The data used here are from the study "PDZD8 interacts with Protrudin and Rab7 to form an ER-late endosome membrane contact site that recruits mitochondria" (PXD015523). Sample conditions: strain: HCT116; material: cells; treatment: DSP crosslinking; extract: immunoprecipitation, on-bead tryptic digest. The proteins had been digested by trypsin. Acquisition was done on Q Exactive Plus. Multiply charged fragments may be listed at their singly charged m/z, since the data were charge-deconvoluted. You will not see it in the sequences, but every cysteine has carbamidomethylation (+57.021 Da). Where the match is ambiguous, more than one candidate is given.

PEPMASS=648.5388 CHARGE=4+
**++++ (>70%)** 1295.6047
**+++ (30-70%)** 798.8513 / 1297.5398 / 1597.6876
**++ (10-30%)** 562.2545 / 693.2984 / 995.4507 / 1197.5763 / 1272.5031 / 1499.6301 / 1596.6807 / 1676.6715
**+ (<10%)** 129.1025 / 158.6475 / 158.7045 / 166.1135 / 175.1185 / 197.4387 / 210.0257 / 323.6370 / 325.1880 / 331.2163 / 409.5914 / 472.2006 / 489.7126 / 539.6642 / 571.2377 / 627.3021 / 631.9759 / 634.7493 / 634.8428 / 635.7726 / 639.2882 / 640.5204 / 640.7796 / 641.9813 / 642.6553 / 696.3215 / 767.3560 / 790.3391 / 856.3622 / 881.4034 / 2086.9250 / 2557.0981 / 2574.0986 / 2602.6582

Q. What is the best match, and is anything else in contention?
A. YRTTSSANNPNLMYQDECDRR
Estimated probability: 0.99

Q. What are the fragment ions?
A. 166.11 (y2++), 175.12 (y1+), 325.19 (int(PNL)), 331.22 (y2+), 489.71 (y7++), 571.24 (y8++), 693.30 (y10++), 696.32 (b6+), 767.36 (b7+), 790.34 (y12-NH3++), 798.85 (y12++), 881.40 (b8+), 995.45 (b9+), 1272.50 (y9+), 1499.63 (y11+), 1596.68 (y12+)

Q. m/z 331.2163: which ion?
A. mz=331.2163; ion=y2+; description=the last 2 residues (RR), charge 1+